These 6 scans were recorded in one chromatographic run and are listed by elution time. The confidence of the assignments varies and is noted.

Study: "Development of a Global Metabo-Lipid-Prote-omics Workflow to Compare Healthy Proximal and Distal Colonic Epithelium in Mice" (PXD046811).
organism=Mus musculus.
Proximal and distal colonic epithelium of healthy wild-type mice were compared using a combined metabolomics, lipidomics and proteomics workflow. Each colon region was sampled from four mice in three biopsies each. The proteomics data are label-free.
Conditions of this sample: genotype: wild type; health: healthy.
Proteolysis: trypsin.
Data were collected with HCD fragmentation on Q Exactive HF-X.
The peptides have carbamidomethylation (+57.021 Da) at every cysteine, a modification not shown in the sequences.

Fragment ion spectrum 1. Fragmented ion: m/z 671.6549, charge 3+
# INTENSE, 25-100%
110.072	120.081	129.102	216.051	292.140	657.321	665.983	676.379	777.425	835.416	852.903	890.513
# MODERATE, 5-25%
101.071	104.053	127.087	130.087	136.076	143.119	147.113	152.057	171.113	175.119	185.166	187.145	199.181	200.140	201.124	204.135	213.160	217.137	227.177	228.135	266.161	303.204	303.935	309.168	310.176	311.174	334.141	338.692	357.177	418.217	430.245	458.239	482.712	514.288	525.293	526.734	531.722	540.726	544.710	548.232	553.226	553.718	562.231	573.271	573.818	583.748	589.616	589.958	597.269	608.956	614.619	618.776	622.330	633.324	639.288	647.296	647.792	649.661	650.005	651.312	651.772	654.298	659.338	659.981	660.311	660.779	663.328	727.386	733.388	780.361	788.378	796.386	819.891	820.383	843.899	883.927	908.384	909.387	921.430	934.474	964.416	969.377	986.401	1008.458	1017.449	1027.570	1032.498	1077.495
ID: K[Carbamyl]HNNCMASHLTPAVYAR
Posterior probability: 35%
Competing matches: none in contention
Peak identities: immonium M 104.053 | immonium H 110.072 | immonium Y 136.076 | y1 175.119 | b2-NH3 292.140 | b2 309.168 | y6 2+ 338.692 | y9 2+ 514.288 | b9-H2O 2+ 553.226 | b9-NH3 2+ 553.718 | b9 2+ 562.231 | b10 2+ 618.776 | b11-NH3 2+ 660.779 | precursor-NH3 3+ 665.983 | y6 676.379 | y7 777.425 | y15-H2O 2+ 843.899 | y15 2+ 852.903 | y8 890.513 | y16 2+ 921.430 | b8-NH3 969.377 | b8 986.401 | y9 1027.570

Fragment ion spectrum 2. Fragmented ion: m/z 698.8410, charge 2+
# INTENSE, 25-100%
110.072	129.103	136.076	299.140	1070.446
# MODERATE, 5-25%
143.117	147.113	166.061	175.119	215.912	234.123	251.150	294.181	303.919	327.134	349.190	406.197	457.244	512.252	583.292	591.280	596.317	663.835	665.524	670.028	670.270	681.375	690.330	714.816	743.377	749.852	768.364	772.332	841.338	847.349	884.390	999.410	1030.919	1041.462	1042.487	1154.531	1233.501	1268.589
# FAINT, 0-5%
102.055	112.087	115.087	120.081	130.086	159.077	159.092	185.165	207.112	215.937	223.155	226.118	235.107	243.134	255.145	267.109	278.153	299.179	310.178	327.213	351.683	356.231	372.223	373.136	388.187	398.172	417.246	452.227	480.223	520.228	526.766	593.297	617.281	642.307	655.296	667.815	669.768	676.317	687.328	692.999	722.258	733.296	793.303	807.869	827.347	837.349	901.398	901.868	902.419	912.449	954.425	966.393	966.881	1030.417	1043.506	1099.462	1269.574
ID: KNISEAEEWYK
Posterior probability: 80%
Competing matches: none in contention
Peak identities: immonium E 102.055 | y1-H2O 129.103 | y1-NH3 130.086 | immonium Y 136.076 | y1 147.113 | immonium W 159.092 | b2-NH3 226.118 | y2 310.178 | b3 356.231 | b10-NH3 2+ 617.281 | precursor-NH3 2+ 690.330 | y7 954.425 | y8 1041.462 | y9 1154.531 | y10 1268.589

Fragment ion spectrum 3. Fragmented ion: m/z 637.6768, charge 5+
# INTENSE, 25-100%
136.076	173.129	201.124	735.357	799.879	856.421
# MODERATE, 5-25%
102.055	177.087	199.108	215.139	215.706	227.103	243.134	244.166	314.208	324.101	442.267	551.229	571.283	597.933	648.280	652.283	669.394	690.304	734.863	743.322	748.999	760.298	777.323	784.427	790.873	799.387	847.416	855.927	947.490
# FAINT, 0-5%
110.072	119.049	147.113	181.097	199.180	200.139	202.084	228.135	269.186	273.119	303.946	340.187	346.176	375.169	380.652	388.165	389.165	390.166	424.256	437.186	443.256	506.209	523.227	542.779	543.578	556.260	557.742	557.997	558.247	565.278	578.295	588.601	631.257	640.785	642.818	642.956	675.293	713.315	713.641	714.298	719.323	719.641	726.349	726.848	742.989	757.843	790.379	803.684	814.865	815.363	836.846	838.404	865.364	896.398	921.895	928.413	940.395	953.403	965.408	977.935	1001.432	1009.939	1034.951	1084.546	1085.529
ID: YCLNPEYPELSEPTHN[Deamidated]HHPHNYYNSA
Posterior probability: 70%
Competing matches: YCLNPEYPELSEPTHNHHPHN[Deamidated]YYNSA 5%
Positional isomers that this scan does not fully resolve.
Peak identities for the first candidate: immonium E 102.055 | immonium H 110.072 | immonium Y 136.076 | y2 177.087 | y3-H2O 273.119 | b2 324.101 | b3 437.186 | b4 551.229 | b5-NH3 631.257 | b5 648.280 | y19 3+ 748.999 | b6-NH3 760.298 | b6 777.323 | y14-NH3 2+ 836.846 | b7 940.395 | y16 2+ 953.403 | y8 965.408 | y17-NH3 2+ 1001.432 | y17 2+ 1009.939

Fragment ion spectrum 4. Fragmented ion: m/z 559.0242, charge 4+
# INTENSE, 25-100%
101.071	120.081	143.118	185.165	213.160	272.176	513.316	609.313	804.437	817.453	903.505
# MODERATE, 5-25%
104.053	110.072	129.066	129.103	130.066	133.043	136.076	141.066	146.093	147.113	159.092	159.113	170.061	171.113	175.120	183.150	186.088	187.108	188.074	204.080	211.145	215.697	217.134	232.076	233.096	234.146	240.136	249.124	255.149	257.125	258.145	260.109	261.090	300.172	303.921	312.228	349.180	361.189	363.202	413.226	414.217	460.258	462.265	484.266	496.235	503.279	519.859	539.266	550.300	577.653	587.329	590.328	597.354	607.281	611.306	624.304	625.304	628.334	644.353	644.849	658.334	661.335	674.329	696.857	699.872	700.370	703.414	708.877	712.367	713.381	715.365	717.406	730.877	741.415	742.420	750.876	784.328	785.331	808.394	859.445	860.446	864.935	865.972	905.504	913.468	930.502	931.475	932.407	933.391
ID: MEFPLN[Deamidated]AHFSKDEVQNAVR
Posterior probability: 75%
Competing matches: none in contention
Peak identities: immonium Q 101.071 | immonium M 104.053 | immonium H 110.072 | immonium F 120.081 | y1 175.120 | a2 233.096 | b2 261.090 | y14 3+ 539.266 | y5 587.329 | y16 3+ 609.313 | y17 3+ 658.334 | y12 2+ 715.365 | y13 2+ 750.876 | y14 2+ 808.394 | y15 2+ 864.935 | y16 2+ 913.468

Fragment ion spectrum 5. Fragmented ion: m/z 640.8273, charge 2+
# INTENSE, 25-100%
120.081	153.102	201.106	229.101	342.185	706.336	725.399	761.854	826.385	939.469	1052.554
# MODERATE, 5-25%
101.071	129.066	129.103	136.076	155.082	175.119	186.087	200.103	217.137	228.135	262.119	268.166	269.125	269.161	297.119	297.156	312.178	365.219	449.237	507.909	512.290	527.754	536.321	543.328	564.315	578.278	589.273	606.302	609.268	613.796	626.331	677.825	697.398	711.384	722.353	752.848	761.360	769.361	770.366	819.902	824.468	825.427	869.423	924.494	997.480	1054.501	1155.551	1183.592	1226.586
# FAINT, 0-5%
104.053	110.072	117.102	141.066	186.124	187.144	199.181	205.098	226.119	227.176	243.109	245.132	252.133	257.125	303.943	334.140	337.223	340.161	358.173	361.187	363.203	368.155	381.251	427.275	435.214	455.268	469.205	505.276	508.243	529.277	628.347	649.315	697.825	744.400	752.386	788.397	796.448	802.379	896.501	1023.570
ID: PMILGYW[Dioxidation]NVR
Posterior probability: 85%
Competing matches: none in contention
Precursor error: +1.3 ppm
Bonds covered: 7 of 9
Residues the ladder does not order: W7-V9
Peak identities: immonium M 104.053 | immonium Y 136.076 | y1 175.119 | a2 201.106 | b2 229.101 | b3 342.185 | a4 427.275 | b4 455.268 | b5 512.290 | y4-NH3 589.273 | y4 606.302 | y5 769.361 | y6 826.385 | y7 939.469 | y8 1052.554 | y9 1183.592

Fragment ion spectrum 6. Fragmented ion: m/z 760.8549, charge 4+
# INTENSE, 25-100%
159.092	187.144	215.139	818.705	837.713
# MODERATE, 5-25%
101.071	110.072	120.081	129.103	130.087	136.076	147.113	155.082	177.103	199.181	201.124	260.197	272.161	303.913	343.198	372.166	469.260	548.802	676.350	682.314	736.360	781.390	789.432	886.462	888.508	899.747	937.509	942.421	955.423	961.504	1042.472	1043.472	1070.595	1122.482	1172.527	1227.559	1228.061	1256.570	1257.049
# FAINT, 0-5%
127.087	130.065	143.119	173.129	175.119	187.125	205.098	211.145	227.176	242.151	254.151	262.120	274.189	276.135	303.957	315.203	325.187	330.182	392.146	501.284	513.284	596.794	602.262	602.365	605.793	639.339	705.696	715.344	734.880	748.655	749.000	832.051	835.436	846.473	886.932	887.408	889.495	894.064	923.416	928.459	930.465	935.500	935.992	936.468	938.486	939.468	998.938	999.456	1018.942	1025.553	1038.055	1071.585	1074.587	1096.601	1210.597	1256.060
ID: TLGAWGPLCSSHWDMEDAHVLCQQLK with an M+1 precursor
Posterior probability: 99%
Competing matches: none in contention
Bonds covered: 17 of 25
Residues the ladder does not order: T1-L2, P7-L8, H12-D14, M15-D17, C22-Q24
Peak identities: immonium Q 101.071 | immonium H 110.072 | internal-GP-CO 127.087 | y1-H2O 129.103 | y1-NH3 130.087 | y1 147.113 | internal-GP 155.082 | immonium W 159.092 | a2 187.144 | internal-PL 211.145 | b2 215.139 | internal-QL 242.151 | b3-H2O 254.151 | y2 260.197 | b3 272.161 | a4 315.203 | b4-H2O 325.187 | b4 343.198 | internal-GAWG 372.166 | y8 2+ 513.284 | y9 2+ 548.802 | y5 676.350 | y12 2+ 736.360 | y18 3+ 748.655 | y6 789.432 | y20 3+ 818.705 | y21 3+ 837.713 | y7 888.508 | y22 3+ 899.747 | y23 3+ 923.416 | y24 3+ 942.421 | y15 2+ 955.423 | y16 2+ 998.938 | y8 1025.553 | y17 2+ 1042.472 | y9 1096.601 | y18 2+ 1122.482 | y20 2+ 1227.559 | y20 2+ isotope 1228.061 | y21 2+ 1256.060 | y21 2+ isotope 1256.570